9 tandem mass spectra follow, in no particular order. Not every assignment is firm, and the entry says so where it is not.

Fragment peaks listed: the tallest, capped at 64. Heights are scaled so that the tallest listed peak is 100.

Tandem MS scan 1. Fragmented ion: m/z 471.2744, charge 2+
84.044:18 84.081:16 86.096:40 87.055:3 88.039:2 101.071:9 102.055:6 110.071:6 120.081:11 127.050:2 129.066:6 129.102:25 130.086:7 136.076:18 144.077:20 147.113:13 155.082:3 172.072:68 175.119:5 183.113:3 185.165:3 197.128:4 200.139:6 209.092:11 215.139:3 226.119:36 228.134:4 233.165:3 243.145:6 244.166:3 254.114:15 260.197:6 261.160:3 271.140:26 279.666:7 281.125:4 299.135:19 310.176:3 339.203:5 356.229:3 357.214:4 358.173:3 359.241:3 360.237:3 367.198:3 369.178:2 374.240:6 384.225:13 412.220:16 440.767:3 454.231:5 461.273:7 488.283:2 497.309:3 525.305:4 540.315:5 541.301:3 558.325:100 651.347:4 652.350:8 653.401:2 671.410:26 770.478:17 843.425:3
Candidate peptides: {"(ac)-Q(deam)VLPSNIK": "50%", "(ac)-QVLPSNIK isolated at M+1": "35%"}
Matched peaks (best match):
* 147.113 = y1
* 260.197 = y2
* 374.240 = y3
* 461.273 = y4
* 558.325 = y5
* 279.666 = y5++
* 671.410 = y6
* 770.478 = y7
* 129.102 = y1-H2O
* 130.086 = y1-NH3
* 356.229 = y3-H2O
* 357.214 = y3-NH3
* 540.315 = y5-H2O
* 541.301 = y5-NH3
* 653.401 = y6-H2O
* 281.125 = int PSN-H2O
* 299.135 = int PSN
* 412.220 = int LPSN
* 84.081 = imm. K-NH3
* 86.096 = imm. L/I
* 87.055 = imm. N

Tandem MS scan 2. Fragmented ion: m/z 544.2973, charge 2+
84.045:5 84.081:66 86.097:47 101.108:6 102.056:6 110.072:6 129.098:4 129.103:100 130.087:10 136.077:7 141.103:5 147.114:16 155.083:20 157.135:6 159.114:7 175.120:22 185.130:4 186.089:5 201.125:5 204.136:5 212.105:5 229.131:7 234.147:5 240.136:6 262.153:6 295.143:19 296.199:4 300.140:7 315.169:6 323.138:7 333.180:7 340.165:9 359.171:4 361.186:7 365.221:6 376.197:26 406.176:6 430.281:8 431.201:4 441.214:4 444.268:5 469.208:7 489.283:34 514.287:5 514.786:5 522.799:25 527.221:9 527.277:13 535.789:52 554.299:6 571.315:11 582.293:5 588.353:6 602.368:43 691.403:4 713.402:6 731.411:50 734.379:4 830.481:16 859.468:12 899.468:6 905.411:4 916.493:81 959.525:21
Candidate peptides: unassigned

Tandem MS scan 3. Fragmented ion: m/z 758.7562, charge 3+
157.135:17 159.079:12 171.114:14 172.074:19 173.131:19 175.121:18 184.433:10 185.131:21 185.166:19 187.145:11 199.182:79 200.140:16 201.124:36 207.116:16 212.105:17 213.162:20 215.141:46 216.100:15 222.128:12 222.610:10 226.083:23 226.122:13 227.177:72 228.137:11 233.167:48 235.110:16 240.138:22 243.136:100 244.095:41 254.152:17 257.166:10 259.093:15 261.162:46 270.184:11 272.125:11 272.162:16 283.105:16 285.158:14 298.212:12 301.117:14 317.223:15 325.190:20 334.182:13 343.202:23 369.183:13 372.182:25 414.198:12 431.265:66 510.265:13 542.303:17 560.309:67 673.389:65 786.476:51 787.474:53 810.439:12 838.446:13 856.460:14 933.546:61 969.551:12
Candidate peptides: {"IASAIEN(deam)GVIEELFLLENGIK isolated at M+1": "98%"}
Matched peaks:
* 317.223 = y3
* 431.265 = y4
* 560.309 = y5
* 673.389 = y6
* 786.476 = y7
* 933.546 = y8
* 787.474 = y14++
* 185.131 = b2
* 272.162 = b3
* 343.202 = b4
* 856.460 = b9
* 969.551 = b10
* 542.303 = y5-H2O
* 254.152 = b3-H2O
* 325.190 = b4-H2O
* 838.446 = b9-H2O
* 157.135 = a2
* 270.184 = int GVI
* 272.125 = int N(deam)GV
* 283.105 = int ENG-H2O
* 285.158 = int NGI
* 301.117 = int ENG
* 372.182 = int IEE
* 414.198 = int LENG

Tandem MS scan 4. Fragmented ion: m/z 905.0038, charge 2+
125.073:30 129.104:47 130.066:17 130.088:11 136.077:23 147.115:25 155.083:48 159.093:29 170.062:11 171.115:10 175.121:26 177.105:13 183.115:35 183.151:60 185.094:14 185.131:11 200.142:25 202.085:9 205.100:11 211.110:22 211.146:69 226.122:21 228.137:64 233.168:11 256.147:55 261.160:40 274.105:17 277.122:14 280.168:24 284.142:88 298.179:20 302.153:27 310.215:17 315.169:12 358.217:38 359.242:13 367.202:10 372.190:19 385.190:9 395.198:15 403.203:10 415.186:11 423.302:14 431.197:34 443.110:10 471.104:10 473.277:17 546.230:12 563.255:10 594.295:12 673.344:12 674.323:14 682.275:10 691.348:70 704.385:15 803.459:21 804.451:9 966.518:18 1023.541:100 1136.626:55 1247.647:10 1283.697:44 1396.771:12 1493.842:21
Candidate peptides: no peptide assigned

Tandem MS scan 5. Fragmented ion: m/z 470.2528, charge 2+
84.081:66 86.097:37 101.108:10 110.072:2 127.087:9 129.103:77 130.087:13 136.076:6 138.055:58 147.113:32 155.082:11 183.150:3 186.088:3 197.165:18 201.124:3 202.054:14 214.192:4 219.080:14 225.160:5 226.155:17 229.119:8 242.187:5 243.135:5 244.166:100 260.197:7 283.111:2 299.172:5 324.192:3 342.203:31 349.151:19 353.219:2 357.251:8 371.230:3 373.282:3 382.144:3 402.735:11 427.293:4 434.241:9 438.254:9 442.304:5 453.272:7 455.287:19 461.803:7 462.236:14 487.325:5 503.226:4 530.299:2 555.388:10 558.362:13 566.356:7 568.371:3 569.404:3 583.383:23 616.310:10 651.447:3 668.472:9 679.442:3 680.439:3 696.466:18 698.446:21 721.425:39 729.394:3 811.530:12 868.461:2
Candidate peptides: {"AM(ox)YANLIK": "99%"}
Matched peaks:
* 147.113 = y1
* 260.197 = y2
* 373.282 = y3
* 487.325 = y4
* 244.166 = y4++
* 558.362 = y5
* 721.425 = y6
* 868.461 = y7
* 219.080 = b2
* 382.144 = b3
* 129.103 = y1-H2O
* 130.087 = y1-NH3
* 242.187 = y2-H2O
* 155.082 = b2-CH4SO
* 503.226 = b5-CH4SO
* 616.310 = b6-CH4SO
* 729.394 = b7-CH4SO
* 438.254 = prec-CH4SO++
* 299.172 = int ANL
* 349.151 = int YAN
* 462.236 = int YANL
* 84.081 = imm. K-NH3
* 86.097 = imm. L/I
* 101.108 = imm. K
* 136.076 = imm. Y

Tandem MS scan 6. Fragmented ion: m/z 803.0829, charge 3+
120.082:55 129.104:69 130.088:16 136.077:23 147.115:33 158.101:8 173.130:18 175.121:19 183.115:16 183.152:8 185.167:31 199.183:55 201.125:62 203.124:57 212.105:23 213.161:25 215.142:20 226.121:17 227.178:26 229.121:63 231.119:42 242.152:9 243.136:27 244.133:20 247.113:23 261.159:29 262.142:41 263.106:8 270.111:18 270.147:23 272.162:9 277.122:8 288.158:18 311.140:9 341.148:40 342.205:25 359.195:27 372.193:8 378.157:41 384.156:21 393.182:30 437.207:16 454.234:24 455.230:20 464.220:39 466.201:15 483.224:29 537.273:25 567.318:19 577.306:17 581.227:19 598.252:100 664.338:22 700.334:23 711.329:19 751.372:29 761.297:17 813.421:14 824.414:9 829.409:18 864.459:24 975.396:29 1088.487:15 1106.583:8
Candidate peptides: {"MVM(ox)PGDNVDIIVELISSIAMDK isolated at M+1": "70%", "M(ox)VMPGDNVDIIVELISSIAMDK isolated at M+1": "25%"}
Matched peaks (best match):
* 147.115 = y1
* 262.142 = y2
* 393.182 = y3
* 464.220 = y4
* 577.306 = y5
* 664.338 = y6
* 751.372 = y7
* 864.459 = y8
* 1106.583 = y10
* 231.119 = b2
* 378.157 = b3
* 761.297 = b7
* 975.396 = b9
* 1088.487 = b10
* 129.104 = y1-H2O
* 130.088 = y1-NH3
* 244.133 = y2-H2O
* 203.124 = a2
* 270.111 = int PGD
* 270.147 = int ISS-H2O
* 272.162 = int SIA
* 288.158 = int ISS
* 342.205 = int DII
* 359.195 = int SSIA
* 384.156 = int PGDN
* 483.224 = int PGDNV
* 598.252 = int PGDNVD

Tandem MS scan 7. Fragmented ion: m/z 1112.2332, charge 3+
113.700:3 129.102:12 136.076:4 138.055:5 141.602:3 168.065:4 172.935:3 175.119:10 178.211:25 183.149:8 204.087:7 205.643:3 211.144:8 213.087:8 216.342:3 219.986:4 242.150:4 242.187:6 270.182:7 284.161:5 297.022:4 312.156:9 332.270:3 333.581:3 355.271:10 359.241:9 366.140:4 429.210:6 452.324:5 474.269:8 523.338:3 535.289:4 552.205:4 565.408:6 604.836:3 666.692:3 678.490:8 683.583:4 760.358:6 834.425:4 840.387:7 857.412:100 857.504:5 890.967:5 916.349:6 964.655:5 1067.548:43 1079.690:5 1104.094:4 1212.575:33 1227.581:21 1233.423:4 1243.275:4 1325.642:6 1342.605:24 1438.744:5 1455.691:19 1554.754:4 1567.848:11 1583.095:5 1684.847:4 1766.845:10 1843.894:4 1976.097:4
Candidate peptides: {"LKIPIISVVDTNC(cam)NPDVIDC(cam)PIPGNDDAIR isolated at M+1": "95%"}
Matched peaks:
* 175.119 = y1
* 359.241 = y3
* 474.269 = y4
* 760.358 = y7
* 857.412 = y8
* 429.210 = y8++
* 1067.548 = y10
* 1227.581 = y11
* 1342.605 = y12
* 1455.691 = y13
* 1554.754 = y14
* 1766.845 = y16
* 242.187 = b2
* 355.271 = b3
* 452.324 = b4
* 565.408 = b5
* 678.490 = b6
* 1567.848 = b14
* 840.387 = y8-NH3
* 183.149 = int IP-CO
* 211.144 = int IP
* 213.087 = int PD
* 312.156 = int PDV

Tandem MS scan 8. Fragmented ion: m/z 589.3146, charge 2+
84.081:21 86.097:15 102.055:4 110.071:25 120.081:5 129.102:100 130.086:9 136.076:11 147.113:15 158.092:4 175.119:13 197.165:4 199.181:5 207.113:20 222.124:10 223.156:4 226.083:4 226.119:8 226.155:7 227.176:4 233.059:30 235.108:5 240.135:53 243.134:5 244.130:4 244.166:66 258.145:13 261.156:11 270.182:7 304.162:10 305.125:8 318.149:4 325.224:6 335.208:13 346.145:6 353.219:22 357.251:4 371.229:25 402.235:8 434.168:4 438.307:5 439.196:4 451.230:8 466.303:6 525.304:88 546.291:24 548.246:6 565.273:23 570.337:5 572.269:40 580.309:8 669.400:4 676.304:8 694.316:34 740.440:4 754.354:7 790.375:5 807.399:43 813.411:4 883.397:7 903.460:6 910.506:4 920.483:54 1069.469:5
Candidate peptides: no confident match

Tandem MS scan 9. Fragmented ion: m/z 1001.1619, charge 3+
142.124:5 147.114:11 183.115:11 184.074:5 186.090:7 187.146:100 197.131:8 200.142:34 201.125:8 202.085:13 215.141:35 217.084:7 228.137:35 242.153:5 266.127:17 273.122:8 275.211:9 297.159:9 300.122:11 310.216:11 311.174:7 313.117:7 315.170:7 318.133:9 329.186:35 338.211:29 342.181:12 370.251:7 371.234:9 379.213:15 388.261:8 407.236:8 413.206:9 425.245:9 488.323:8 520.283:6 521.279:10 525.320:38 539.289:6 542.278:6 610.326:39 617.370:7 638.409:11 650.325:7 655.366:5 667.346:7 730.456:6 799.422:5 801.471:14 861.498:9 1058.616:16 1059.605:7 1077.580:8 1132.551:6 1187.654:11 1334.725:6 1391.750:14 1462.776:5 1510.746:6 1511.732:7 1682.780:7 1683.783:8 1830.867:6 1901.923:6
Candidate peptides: unidentified

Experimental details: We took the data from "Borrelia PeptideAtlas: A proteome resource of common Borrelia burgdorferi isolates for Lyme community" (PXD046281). The sample was sourced from Borreliella burgdorferi.